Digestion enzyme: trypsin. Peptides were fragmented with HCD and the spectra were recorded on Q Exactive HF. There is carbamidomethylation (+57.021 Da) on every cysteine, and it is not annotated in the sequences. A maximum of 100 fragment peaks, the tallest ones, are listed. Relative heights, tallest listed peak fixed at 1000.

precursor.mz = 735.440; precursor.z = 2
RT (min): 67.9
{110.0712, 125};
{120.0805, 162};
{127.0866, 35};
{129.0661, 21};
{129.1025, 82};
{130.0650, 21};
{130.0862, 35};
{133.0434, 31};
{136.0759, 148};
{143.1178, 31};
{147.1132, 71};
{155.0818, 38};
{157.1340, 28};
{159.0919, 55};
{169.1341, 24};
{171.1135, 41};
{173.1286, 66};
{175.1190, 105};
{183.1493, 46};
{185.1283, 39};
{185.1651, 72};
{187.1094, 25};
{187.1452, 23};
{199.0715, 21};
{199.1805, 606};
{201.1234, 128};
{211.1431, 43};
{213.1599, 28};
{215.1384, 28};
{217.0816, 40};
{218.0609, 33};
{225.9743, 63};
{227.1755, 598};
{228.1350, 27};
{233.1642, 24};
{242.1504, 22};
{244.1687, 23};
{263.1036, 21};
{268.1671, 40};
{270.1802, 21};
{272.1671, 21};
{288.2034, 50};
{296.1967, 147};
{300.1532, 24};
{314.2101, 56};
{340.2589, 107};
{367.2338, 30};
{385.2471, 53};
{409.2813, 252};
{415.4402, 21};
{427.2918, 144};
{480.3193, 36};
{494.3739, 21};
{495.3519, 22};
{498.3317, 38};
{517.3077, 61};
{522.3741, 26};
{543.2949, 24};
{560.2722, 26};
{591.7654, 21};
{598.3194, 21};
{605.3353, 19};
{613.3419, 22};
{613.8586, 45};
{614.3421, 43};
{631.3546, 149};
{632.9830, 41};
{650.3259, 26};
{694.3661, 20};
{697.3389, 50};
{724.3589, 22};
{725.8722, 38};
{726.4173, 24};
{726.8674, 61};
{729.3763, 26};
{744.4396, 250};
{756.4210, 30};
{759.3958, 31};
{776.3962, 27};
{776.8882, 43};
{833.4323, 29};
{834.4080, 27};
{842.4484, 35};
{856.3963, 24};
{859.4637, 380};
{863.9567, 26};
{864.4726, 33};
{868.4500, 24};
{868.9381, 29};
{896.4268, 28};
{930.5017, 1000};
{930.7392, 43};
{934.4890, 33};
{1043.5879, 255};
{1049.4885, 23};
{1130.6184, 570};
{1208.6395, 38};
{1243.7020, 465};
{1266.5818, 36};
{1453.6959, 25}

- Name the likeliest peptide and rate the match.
  LILSIADLNTQLR (0.99)

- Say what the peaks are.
  157.1340 is IA-CO internal, 173.1286 is LS-CO internal, 175.1190 is y1, 185.1283 is IA internal, 199.1805 is a2, 201.1234 is LS internal, 227.1755 is b2, 228.1350 is LN internal, 242.1504 is QL internal, 288.2034 is y2, 296.1967 is ILS-H2O internal, 300.1532 is IAD internal, 314.2101 is ILS internal, 340.2589 is b3, 385.2471 is LSIA internal, 409.2813 is b4-H2O, 427.2918 is b4, 517.3077 is y4, 613.3419 is y5-H2O, 631.3546 is y5, 744.4396 is y6, 859.4637 is y7, 930.5017 is y8, 1043.5879 is y9, 1130.6184 is y10, 1243.7020 is y11

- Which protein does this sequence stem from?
  B30.2/SPRY domain-containing protein (si:ch211-14a17.10, A0A8D3E3G7), residues 675 to 687 (not unique: other genes encoding it, 2).

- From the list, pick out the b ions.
  b2, b3 and b4.